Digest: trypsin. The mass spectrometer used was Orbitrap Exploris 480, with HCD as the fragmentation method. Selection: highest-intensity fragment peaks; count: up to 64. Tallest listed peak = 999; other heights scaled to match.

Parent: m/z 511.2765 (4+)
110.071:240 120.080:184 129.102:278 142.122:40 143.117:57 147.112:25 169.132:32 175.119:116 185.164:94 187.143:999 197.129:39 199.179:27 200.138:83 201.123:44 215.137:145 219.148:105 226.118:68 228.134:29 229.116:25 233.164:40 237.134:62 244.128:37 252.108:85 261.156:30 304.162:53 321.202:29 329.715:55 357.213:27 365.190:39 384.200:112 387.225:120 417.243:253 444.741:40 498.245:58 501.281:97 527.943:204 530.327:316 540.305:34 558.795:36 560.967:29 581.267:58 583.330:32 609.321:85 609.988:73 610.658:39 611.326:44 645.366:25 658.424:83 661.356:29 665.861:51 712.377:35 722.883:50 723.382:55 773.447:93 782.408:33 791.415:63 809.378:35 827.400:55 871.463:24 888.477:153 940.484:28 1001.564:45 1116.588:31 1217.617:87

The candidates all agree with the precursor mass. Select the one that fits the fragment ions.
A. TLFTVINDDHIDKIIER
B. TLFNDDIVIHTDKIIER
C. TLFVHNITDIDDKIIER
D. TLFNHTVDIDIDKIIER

Option: C; peptide: TLFVHNITDIDDKIIER. Looking at matched b and y ions, we get 11 for A, 11 for B, 24 for C and 13 for D.

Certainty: 0.99
Peak annotations: 110.071: Imm-H, 120.080: Imm-F, 175.119: y1, 187.143: a2, 197.129: b2-H2O, 200.138: int(NI-CO), 201.123: int(DI-CO), 215.137: b2, 228.134: int(NI), 229.116: int(DI), 233.164: int(LF-CO), 237.134: int(VH), 244.128: int(DK), 252.108: int(HN), 261.156: int(LF), 304.162: y2, 321.202: y5-NH3^2, 329.715: y5^2, 357.213: int(DKI), 365.190: int(HNI), 384.200: int(FVH), 387.225: y6^2, 417.243: y3, 444.741: y7^2, 498.245: int(FVHN), 501.281: y8^2, 527.943: y13^3, 530.327: y4, 558.795: y9^2, 560.967: y14^3, 609.321: y10^2, 609.988: y15^3, 658.424: y5, 665.861: y11^2, 712.377: b6, 722.883: y12^2, 723.382: y12^2 M+1, 773.447: y6, 782.408: y13-H2O^2, 791.415: y13^2, 888.477: y7, 1001.564: y8, 1116.588: y9, 1217.617: y10